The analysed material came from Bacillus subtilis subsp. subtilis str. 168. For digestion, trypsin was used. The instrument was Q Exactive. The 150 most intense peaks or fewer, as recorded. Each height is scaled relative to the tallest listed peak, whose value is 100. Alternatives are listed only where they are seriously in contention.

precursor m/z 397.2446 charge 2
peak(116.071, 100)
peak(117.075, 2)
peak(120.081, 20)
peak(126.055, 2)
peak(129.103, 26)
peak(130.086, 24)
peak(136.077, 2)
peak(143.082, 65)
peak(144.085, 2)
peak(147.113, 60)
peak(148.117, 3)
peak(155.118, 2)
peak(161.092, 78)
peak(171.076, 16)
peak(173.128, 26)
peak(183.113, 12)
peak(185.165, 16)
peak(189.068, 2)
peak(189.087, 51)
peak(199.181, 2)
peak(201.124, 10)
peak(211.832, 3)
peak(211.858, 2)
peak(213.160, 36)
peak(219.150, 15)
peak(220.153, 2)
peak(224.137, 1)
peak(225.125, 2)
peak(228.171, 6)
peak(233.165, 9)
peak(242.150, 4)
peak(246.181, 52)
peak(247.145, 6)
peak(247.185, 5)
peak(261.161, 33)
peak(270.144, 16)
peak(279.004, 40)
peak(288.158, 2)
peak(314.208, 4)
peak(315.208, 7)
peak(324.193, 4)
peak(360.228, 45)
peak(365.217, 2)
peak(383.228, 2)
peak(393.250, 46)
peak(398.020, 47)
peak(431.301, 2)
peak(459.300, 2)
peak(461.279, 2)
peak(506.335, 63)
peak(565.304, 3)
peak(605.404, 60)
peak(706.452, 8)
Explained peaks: 147.113 y1 +K, 246.181 y2 +V, 393.250 y3 +F, 506.335 y4 +L, 605.404 y5 +V, 706.452 y6 +T, 189.087 b2 +ST, 288.158 b3 +V, 129.103 y1-H2O, 130.086 y1-NH3, 228.171 y2-H2O, 171.076 b2-H2O, 270.144 b3-H2O, 383.228 b4-H2O, 161.092 a2, 173.128 int TV-CO, 183.113 int TV-H2O, 185.165 int VL-CO, 201.124 int TV, 213.160 int VL, 219.150 int FV-CO, 233.165 int LF-CO, 247.145 int FV, 261.161 int LF, 314.208 int TVL, 360.228 int VLF, 459.300 int VLFV, 461.279 int TVLF, 120.081 imm. F, 148.117 y1 M+1, 220.153 int FV-CO M+1, 247.185 y2 M+1
Sequence: STVLFVK, very strong, 99%
PTMs: none | Formula: C38H64N8O10 | Matched intensity: 72% | Protein match: FMN-dependent NADH:quinone oxidoreductase 1 (azoR1, O35022) | Location: 2-8 | Residues the ladder does not order: none